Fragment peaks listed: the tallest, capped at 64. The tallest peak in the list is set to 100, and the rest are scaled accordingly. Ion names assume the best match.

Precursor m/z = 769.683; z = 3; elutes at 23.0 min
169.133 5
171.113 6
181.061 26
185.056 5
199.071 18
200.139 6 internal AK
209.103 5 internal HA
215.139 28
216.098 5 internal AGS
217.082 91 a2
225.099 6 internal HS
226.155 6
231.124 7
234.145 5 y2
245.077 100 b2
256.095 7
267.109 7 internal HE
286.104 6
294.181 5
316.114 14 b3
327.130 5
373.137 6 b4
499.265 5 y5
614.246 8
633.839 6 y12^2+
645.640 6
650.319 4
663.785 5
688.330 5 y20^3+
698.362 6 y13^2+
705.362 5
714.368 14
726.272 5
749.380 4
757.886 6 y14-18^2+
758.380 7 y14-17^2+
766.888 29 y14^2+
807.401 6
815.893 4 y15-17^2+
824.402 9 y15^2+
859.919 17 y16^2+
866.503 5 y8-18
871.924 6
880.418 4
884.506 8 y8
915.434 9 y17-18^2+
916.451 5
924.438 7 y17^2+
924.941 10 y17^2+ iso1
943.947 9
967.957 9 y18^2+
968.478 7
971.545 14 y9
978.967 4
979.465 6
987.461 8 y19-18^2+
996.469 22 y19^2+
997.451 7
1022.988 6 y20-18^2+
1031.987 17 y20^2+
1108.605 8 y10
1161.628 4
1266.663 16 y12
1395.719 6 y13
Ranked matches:
1. DEAGSEADHEGTHSTKRGHAKS, 99%
Modified residues: none | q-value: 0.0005 | Neutral mass: 2306.027 Da

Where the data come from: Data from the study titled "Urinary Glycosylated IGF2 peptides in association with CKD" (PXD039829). Sample from Homo sapiens. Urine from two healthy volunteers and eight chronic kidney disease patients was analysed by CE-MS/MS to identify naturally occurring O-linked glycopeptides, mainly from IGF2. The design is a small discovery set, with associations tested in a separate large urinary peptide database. Sample details: material: urine; method: CE-MS/MS, Orbitrap Velos, positive mode, HCD. Peptides analyzed as is, no protease digest.